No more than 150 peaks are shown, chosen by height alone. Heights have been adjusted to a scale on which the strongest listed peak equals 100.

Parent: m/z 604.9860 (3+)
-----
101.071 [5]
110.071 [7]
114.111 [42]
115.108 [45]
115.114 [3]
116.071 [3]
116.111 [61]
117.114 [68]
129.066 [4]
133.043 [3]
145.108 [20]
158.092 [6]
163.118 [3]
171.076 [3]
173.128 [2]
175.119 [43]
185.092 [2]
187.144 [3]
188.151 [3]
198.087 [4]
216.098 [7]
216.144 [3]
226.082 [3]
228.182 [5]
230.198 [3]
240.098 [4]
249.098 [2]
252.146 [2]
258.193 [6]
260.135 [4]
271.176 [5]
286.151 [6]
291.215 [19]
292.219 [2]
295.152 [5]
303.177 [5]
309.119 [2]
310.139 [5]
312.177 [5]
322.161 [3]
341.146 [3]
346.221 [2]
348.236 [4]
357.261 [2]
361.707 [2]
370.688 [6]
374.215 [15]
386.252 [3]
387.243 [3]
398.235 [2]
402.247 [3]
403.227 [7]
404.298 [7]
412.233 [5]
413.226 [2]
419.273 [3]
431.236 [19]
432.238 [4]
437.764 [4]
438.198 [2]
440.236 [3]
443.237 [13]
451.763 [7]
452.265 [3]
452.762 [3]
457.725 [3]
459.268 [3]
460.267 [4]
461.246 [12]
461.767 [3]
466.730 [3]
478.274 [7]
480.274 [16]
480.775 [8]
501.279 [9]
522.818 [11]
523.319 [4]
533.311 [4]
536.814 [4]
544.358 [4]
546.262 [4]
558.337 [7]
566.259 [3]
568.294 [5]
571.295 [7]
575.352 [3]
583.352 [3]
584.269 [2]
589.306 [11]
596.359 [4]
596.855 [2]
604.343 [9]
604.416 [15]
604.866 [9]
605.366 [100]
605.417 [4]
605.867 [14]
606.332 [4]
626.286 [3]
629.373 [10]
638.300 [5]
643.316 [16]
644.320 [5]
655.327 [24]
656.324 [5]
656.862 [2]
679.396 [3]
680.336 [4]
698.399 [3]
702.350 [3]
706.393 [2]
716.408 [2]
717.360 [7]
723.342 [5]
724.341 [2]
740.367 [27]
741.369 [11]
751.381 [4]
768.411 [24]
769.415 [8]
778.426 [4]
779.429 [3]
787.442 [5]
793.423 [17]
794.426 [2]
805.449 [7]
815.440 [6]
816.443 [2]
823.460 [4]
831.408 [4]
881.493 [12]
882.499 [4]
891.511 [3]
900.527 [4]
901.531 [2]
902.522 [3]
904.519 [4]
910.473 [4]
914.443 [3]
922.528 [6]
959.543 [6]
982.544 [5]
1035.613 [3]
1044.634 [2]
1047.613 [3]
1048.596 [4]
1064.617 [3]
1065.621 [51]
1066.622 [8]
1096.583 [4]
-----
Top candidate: [+144.1021]-ASASQQNTLLSQQHR
P(correct): 99%
PTMs: an iTRAQ 4-plex tag on the N-terminus; Mass error: +0.1 ppm; Explained intensity: 41%; Bonds covered: 14 of 14; Neutral mass: 1811.936 Da; Termini: one end was not made by the enzyme
Peak identities:
175.12	y1
312.18	y2
440.24	y3
568.29	y4
655.33	y5
768.41	y6
881.49	y7
982.54	y8
1096.58	y9
216.14	b1
303.18	b2
374.22	b3
461.25	b4
589.31	b5
717.36	b6
831.41	b7
158.09	y1-NH3
295.15	y2-NH3
638.30	y5-NH3
751.38	y6-NH3
443.24	b4-H2O
571.30	b5-H2O
914.44	b8-H2O
188.15	a1
346.22	a3
101.07	imm. Q
110.07	imm. H
145.11	tag ion
114.11	tag reporter
115.11	tag reporter
115.11	tag reporter
116.11	tag reporter
117.11	tag reporter
769.42	y6 isotope
882.50	y7 isotope

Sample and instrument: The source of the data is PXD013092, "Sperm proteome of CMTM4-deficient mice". Species: Mus musculus. Sample details: material: sperm; itraq mix: Cmtm4 knockout and wild type. Digested with trypsin. Instrument used: Q Exactive.